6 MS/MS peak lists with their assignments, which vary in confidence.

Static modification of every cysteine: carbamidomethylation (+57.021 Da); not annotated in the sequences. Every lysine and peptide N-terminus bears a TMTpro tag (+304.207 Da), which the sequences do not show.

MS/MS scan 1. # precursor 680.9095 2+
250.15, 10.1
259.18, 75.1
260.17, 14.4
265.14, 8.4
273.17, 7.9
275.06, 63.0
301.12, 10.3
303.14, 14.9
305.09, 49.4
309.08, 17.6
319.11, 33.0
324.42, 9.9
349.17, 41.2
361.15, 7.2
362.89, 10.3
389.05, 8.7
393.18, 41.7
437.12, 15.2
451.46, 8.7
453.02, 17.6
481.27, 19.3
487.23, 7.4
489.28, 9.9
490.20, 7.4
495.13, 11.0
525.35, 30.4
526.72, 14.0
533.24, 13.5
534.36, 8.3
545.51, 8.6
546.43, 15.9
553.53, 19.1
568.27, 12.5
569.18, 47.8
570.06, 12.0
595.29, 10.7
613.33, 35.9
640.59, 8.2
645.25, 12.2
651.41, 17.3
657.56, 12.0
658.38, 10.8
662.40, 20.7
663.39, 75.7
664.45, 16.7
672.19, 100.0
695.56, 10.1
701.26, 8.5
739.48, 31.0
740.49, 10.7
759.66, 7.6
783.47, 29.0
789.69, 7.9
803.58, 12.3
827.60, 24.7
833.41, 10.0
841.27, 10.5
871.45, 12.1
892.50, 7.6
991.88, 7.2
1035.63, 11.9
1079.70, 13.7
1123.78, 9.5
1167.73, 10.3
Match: no reliable match

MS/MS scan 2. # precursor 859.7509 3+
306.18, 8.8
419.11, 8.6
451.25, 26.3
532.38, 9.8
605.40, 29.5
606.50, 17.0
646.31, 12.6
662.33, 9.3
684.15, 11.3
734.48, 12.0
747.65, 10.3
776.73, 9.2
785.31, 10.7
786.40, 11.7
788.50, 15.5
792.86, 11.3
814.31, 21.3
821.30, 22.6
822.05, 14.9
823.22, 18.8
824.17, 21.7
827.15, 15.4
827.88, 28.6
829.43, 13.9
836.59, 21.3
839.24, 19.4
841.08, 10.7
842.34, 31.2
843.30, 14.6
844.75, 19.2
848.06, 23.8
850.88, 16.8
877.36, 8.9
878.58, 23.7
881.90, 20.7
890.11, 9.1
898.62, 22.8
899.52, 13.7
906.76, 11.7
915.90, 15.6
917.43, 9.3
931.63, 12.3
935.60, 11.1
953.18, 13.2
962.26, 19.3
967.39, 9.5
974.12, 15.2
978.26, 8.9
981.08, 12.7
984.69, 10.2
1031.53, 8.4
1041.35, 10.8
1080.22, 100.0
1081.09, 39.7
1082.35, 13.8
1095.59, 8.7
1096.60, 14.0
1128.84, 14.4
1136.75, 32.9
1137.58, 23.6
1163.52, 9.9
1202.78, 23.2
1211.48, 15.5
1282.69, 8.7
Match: FQLGIMDDAAECFENLLMR 85%
Ion assignments: b16++ 1080.22 | b17++ 1136.75 | y9 1211.48 | y8 1082.35 | y5 646.31 | b10++ 684.15 | y4 532.38 | y2 306.18 | y10 1282.69 | y3 419.11

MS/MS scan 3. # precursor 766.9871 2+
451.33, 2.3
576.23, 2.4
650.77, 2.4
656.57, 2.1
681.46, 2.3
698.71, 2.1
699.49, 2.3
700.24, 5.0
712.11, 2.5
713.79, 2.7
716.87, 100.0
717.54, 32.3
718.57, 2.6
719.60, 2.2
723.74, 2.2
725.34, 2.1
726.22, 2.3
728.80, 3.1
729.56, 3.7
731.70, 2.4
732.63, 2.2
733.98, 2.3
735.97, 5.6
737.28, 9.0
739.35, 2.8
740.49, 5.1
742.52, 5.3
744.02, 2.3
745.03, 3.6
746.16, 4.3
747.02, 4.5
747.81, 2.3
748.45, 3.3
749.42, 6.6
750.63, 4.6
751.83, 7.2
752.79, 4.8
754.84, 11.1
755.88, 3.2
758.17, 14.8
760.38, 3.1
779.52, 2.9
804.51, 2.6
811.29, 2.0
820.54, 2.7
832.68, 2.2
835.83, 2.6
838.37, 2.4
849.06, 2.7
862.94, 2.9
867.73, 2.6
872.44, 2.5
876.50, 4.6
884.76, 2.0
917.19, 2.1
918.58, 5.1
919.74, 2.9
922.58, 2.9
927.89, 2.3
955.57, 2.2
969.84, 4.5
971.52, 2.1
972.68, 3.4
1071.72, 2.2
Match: not identified

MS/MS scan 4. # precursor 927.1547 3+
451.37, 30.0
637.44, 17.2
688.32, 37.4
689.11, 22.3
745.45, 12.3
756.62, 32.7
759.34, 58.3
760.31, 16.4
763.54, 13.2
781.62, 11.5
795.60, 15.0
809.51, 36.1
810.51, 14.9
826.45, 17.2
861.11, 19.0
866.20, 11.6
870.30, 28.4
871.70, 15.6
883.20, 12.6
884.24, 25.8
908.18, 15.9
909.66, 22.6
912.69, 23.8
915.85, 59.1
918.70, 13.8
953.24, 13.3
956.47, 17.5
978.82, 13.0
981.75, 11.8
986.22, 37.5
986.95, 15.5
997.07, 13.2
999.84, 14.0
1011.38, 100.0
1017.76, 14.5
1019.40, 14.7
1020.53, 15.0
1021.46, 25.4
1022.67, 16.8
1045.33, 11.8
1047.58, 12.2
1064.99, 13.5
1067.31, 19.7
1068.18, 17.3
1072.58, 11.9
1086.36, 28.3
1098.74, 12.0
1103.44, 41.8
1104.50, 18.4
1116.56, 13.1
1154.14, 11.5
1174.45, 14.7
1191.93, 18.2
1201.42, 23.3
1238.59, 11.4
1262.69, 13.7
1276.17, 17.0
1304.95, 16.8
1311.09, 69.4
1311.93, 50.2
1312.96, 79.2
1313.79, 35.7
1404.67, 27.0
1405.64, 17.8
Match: EFLDFFWDIAKPEQETR 90%
Ion assignments: b11++ 1011.38 | y6 759.34 | b6 1103.44 | y13++ 986.22 | y9++ 688.32 | b4 809.51 | b8 1404.67 | y12++ 912.69 | b6 isotope 1104.50 | b8 isotope 1405.64 | b5 956.47 | y6 isotope 760.31 | b4 isotope 810.51 | y8 1262.69

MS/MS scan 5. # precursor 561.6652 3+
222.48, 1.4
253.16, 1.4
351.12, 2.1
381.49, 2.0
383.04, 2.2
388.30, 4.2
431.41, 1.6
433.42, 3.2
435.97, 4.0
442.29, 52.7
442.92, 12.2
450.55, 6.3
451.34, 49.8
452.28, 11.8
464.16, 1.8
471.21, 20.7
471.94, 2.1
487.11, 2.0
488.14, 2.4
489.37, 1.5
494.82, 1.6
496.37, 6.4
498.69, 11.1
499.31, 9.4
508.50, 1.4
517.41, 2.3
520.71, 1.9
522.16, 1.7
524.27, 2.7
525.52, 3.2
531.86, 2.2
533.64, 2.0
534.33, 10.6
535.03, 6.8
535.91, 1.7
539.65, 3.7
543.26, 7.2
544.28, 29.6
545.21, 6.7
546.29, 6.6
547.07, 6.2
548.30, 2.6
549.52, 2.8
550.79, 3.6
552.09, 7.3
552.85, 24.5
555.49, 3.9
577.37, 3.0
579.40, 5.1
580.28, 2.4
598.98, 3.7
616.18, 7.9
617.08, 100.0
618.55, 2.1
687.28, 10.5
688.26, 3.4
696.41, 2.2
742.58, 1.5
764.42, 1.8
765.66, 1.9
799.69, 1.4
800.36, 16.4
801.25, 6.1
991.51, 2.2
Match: unassigned

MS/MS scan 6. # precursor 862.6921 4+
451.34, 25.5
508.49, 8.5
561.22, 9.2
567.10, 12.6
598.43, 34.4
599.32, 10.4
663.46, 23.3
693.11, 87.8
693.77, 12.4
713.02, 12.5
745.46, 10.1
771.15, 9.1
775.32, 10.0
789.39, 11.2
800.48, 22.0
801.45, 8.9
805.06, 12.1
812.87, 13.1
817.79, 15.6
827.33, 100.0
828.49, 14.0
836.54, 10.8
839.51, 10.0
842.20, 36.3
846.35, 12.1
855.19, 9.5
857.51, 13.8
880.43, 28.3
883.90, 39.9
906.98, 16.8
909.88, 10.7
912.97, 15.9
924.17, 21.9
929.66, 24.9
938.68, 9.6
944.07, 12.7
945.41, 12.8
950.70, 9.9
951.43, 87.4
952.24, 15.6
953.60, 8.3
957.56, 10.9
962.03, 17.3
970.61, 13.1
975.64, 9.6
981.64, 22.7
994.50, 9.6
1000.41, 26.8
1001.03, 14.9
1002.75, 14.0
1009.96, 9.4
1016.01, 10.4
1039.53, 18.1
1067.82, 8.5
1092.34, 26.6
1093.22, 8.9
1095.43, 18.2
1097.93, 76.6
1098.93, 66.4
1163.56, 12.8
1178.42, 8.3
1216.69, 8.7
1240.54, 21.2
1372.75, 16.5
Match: unidentified

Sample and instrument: Sample organism: Homo sapiens. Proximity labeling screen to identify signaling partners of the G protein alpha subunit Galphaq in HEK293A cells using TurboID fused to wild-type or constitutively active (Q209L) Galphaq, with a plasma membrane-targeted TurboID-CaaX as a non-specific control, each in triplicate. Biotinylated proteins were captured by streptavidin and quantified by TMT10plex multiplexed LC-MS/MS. Recorded for this sample: strain: HEK293A; material: cells; extract: streptavidin pulldown of biotinylated proteins; multiplexed conditions: Galphaq(Q209L)-TurboID, Galphaq(wild type)-TurboID, TurboID-CaaX control. Digestion of the proteins employed trypsin. Spectra were acquired by CID fragmentation; the instrument was Orbitrap Fusion. Fragment tolerance: 0.5 m/z.